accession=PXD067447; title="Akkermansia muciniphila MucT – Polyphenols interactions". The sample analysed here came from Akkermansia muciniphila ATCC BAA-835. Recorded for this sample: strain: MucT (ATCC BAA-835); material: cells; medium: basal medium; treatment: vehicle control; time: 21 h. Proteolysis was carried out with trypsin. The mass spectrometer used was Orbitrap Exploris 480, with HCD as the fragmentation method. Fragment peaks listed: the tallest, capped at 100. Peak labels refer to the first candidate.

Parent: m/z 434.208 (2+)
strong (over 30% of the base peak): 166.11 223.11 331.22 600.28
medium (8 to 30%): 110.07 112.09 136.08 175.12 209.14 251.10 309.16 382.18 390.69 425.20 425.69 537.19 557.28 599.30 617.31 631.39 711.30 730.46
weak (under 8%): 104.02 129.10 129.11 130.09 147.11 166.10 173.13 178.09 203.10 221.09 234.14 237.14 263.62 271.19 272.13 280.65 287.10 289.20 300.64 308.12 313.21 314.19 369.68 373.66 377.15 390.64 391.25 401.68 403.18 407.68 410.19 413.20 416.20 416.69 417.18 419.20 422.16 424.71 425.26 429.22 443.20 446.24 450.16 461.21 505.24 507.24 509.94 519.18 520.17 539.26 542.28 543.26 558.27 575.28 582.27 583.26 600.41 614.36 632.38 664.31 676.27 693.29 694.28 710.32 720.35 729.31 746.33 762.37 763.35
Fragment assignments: 112.09 -> imm. R-NH3, 129.11 -> imm. R, 136.08 -> imm. Y, 175.12 -> y1, 221.09 -> YG internal, 223.11 -> a2, 251.10 -> b2, 272.13 -> y4-NH3²⁺, 280.65 -> y4²⁺, 287.10 -> GND internal, 300.64 -> y5-NH3²⁺, 308.12 -> b3, 309.16 -> y5²⁺, 313.21 -> y2-H2O, 314.19 -> y2-NH3, 331.22 -> y2, 382.18 -> y6-NH3²⁺, 390.69 -> y6²⁺, 422.16 -> b4, 425.20 -> p-H2O²⁺, 425.69 -> p-NH3²⁺, 429.22 -> y3-NH3, 443.20 -> GNDR internal, 446.24 -> y3, 450.16 -> YGND internal, 519.18 -> b5-H2O, 520.17 -> b5-NH3, 537.19 -> b5, 542.28 -> y4-H2O, 543.26 -> y4-NH3, 599.30 -> y5-H2O, 600.28 -> y5-NH3, 617.31 -> y5, 676.27 -> b6-NH3, 693.29 -> b6, 762.37 -> y6-H2O, 763.35 -> y6-NH3
Matches:
1. SYGNDRR (0.99)
Mods: none | Chemical formula: C34H54N14O13 | Calculated monoisotopic mass: 866.3995 Da | Intensity explained: 64% | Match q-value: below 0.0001 | From protein: RNP-1 like RNA-binding protein (Amuc_0967, B2UQR4) | Measured neutral mass: 866.401 Da